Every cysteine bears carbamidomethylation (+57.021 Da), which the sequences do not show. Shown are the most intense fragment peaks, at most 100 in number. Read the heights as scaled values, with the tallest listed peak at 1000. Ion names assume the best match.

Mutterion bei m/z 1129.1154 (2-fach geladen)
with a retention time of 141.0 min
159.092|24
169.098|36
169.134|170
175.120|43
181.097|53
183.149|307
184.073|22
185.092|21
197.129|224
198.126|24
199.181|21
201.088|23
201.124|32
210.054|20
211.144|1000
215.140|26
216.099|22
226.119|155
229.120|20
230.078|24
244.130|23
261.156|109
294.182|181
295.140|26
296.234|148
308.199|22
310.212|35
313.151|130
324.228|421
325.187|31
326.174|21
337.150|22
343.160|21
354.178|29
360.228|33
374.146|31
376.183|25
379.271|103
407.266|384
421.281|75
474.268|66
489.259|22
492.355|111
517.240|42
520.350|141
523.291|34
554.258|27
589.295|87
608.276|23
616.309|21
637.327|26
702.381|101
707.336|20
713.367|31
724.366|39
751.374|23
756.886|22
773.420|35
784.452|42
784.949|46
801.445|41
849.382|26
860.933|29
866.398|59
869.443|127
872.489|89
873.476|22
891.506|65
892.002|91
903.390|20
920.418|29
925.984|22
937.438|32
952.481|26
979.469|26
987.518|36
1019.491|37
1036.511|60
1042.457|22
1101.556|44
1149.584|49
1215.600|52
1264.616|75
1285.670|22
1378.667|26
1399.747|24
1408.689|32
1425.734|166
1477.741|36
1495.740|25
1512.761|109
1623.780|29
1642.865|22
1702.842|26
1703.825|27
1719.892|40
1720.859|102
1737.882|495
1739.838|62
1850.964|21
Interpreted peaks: a2 169.134; internal PL-CO 183.149; internal SP 185.092; b2 197.129; internal ID-CO 201.124; internal PL 211.144; internal QS 216.099; internal PQ 226.119; internal ID 229.120; internal ND 230.078; y2-NH3 244.130; y2 261.156; b3 294.182; internal PQS-H2O 295.140; internal VPL 310.212; internal PQS 313.151; internal PLI 324.228; internal PLN 325.187; internal IDN 343.160; y3 360.228; a4 379.271; b4 407.266; internal PLIP 421.281; y4 474.268; a5 492.355; b5 520.350; internal PQSPL 523.291; internal PLNND 554.258; y5 589.295; internal PQSPLN 637.327; y6 702.381; y13^2 713.367; y14^2 756.886; y7 801.445; y16-NH3^2 860.933; y16^2 869.443; y8 872.489; y17^2 925.984; y9 987.518; y10 1101.556; y11 1215.600; y13 1425.734; y14-NH3 1495.740; y14 1512.761; y16-NH3 1720.859; y16 1737.882; y17 1850.964
Top hit: PVPLIPQSPLNNDAVIDNVNK (confident)
Chemical formula: C100H165N27O32 | Explained intensity: 75% | Protein's organism: Caenorhabditis elegans | Observed mass: 2256.216 Da | Residues whose order the peaks leave open: P1-V2, P6-Q7, P9-L10, N20-K21

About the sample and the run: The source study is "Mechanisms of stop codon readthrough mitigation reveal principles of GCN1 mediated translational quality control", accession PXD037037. The study covers Caenorhabditis elegans and Homo sapiens. The proteins were cleaved with trypsin. MS instrument: Q Exactive HF | fragmentation: HCD.